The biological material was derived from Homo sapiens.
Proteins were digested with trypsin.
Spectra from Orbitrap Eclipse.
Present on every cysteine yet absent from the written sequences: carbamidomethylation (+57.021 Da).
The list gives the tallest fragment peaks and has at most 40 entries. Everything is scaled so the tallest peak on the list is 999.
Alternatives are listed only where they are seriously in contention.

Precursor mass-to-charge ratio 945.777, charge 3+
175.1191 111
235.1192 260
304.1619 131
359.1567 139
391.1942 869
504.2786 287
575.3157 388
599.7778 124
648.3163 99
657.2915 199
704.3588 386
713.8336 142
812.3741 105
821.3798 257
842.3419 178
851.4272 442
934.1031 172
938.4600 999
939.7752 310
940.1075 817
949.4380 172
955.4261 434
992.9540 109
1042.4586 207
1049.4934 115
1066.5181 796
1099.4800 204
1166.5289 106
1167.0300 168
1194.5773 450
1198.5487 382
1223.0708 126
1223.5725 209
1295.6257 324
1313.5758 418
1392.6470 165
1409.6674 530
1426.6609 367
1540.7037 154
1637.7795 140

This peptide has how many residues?
25 residues in total.

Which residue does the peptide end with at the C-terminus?
R (arginine).

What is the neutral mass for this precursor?
The value is 2834.309 Da, the product of (m/z − 1.00728) and 3.

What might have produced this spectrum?
HPGFGCWLSGVDINTQQSFEALSER (0.99)

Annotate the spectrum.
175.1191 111 y1+
235.1192 260 b2+
304.1619 131 y2+
359.1567 139 internal SGVD
391.1942 869 y3+
504.2786 287 y4+
575.3157 388 y5+
599.7778 124 b11++
648.3163 99 y11++
657.2915 199 b12++
704.3588 386 y6+
713.8336 142 b13++
812.3741 105 b15-H2O++
821.3798 257 b15++
842.3419 178 b7+
851.4272 442 y7+
934.1031 172 ?
938.4600 999 y8+
939.7752 310 precursor-H2O+++
940.1075 817 precursor-NH3+++
949.4380 172 b17++
955.4261 434 b8+
992.9540 109 b18++
1042.4586 207 b9+
1049.4934 115 y9-NH3+
1066.5181 796 y9+
1099.4800 204 b10+
1166.5289 106 b21++
1167.0300 168 b21++ M+1
1194.5773 450 y10+
1198.5487 382 b11+
1223.0708 126 b22++
1223.5725 209 b22++ M+1
1295.6257 324 y11+
1313.5758 418 b12+
1392.6470 165 y12-NH3+
1409.6674 530 y12+
1426.6609 367 b13+
1540.7037 154 b14+
1637.7795 140 y14+

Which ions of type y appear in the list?
y1, y2, y3, y4, y5, y6, y7, y8, y9, y10, y11, y12 and y14.

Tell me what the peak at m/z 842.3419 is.
What appears at m/z 842.3419 is b7+, namely the first 7 residues (HPGFGCW), charge 1+.